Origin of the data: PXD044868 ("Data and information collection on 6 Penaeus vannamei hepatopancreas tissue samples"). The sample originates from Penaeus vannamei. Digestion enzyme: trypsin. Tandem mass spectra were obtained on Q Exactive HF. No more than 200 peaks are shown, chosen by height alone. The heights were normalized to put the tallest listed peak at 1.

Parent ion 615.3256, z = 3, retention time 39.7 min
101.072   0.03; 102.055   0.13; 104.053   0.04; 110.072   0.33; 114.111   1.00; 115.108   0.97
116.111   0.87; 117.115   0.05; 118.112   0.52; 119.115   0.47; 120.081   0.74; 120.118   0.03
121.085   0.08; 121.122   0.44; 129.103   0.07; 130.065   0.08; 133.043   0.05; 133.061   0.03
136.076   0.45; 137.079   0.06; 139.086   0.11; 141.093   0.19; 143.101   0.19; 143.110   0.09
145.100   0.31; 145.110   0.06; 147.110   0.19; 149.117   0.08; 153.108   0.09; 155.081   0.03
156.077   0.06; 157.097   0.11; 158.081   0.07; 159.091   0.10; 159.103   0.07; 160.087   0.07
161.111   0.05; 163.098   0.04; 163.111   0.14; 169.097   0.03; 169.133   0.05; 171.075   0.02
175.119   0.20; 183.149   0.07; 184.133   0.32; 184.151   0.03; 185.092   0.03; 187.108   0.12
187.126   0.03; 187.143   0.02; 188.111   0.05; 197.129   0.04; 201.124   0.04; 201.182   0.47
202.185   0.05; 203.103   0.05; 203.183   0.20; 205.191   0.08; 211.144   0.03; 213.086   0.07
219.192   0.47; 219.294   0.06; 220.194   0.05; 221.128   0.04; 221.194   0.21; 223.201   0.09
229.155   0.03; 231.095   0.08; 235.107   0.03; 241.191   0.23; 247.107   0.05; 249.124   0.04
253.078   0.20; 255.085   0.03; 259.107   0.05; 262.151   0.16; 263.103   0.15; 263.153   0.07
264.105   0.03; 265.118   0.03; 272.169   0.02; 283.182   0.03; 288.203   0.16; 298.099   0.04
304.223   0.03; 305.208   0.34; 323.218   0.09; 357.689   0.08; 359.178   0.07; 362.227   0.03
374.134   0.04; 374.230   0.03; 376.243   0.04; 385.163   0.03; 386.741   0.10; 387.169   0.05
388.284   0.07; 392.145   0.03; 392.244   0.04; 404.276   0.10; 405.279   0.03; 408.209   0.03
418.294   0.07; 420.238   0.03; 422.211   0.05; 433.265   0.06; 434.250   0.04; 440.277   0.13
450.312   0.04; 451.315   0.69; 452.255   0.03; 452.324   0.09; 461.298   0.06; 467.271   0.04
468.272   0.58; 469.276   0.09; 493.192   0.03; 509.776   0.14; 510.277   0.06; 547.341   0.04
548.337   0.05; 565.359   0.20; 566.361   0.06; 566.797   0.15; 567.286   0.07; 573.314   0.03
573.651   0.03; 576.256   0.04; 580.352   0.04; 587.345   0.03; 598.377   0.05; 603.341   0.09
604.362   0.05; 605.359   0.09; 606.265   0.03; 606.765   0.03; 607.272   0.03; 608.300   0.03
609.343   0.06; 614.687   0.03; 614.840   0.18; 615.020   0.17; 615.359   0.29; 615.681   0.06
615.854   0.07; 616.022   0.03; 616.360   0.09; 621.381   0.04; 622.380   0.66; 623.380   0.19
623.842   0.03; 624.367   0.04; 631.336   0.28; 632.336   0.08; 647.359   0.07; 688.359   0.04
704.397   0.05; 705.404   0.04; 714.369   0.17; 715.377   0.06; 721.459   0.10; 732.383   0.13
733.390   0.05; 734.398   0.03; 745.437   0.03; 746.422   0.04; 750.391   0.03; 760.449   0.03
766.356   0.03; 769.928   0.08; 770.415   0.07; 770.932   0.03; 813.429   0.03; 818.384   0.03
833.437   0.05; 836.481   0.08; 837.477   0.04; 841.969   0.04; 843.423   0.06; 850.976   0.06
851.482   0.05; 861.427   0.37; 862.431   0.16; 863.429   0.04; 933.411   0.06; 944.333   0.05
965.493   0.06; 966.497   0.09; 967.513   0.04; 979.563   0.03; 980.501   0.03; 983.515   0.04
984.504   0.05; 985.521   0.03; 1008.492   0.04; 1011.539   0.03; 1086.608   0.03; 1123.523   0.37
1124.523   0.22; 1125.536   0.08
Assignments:
- 451.32: y1+ +K[iTRAQ8plex]
- 565.36: y2+ +N
- 283.18: y2++
- 622.38: y3+ +G
- 836.48: y5+ +DV
- 468.27: b1+ +[iTRAQ8plex]-Y
- 631.34: b2+ +Y
- 732.38: b3+ +T
- 861.43: b4+ +E
- 1008.49: b5+ +F
- 1123.52: b6+ +D
- 548.34: y2-NH3+
- 605.36: y3-NH3+
- 714.37: b3-H2O+
- 843.42: b4-H2O+
- 440.28: a1+
- 603.34: a2+
- 704.40: a3+
- 980.50: a5+
- 374.13: internal-EFD-H2O
- 392.15: internal-EFD
- 493.19: internal-TEFD
- 102.06: imm. E
- 136.08: imm. Y
- 114.11: reporter ion
- 115.11: reporter ion
- 116.11: reporter ion
- 117.12: reporter ion
- 118.11: reporter ion
- 119.12: reporter ion
- 120.12: reporter ion
- 121.12: reporter ion
- 137.08: imm. Y isotope
- 469.28: b1+ isotope
- 566.36: y2+ isotope
- 623.38: y3+ isotope
- 632.34: b2+ isotope
- 705.40: a3+ isotope
- 715.38: b3-H2O+ isotope
- 733.39: b3+ isotope
- 734.40: b3+ 2nd isotope
- 837.48: y5+ isotope
- 862.43: b4+ isotope
- 863.43: b4+ 2nd isotope
- 1124.52: b6+ isotope
- 1125.54: b6+ 2nd isotope
Proposed peptides: {"[iTRAQ8plex]-YYTEFDVGNK[iTRAQ8plex]": 0.99}
PTMs: an iTRAQ 8-plex tag on the N-terminus and an iTRAQ 8-plex tag on K10; Elemental formula: C71[13C]14H126N18[15N]2O25; Monoisotopic mass: 1842.9613 Da; Precursor error: -3.4 ppm; Share of listed intensity explained: 45%; Bond coverage: 9 of 9; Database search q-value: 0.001; Order taken from the database: none